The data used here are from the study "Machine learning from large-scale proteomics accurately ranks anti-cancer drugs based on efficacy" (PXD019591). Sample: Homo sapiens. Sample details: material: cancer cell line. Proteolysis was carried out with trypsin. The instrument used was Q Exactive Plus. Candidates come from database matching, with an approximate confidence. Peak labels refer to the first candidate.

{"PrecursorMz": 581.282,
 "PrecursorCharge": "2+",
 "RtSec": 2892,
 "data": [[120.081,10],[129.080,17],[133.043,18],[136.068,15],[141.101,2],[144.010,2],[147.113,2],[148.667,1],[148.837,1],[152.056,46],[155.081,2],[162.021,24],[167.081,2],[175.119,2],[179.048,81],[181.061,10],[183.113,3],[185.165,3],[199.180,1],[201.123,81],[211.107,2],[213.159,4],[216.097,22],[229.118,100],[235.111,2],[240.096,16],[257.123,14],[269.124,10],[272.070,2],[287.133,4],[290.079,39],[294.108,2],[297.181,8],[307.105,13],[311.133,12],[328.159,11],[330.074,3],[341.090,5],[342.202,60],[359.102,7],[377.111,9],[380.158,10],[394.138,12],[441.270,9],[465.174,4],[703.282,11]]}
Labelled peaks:
| m/z | ion |
|---|---|
| 179.048 | y1 +C[+57.0215] |
| 307.105 | y2 +Q |
| 394.138 | y3 +S |
| 465.174 | y4 +A |
| 229.118 | b2 +DL |
| 342.202 | b3 +L |
| 441.270 | b4 +V |
| 290.079 | y2-NH3 |
| 377.111 | y3-NH3 |
| 703.282 | y6-H2O |
| 211.107 | b2-H2O |
| 201.123 | a2 |
| 185.165 | int(LV-CO) |
| 213.159 | int(LV) |
| 216.097 | int(SQ) |
| 257.123 | int(QQ) |
| 269.124 | int(QAS-H2O) |
| 287.133 | int(QAS) |
| 328.159 | int(QQA) |
| 133.043 | Imm-C(cam) |
Candidate: DLLVQQASQC[+57.0215] - near certain
Chemical formula: C47H80N14O18S; Calculated mass: 1160.5496 Da; Bond coverage: 7 of 9; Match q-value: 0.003; Protein match: Heterogeneous nuclear ribonucleoprotein U-like protein 2 (HNRNPUL2, Q1KMD3); Taxon: Homo sapiens; Order not fixed by the main ion series: D1-L2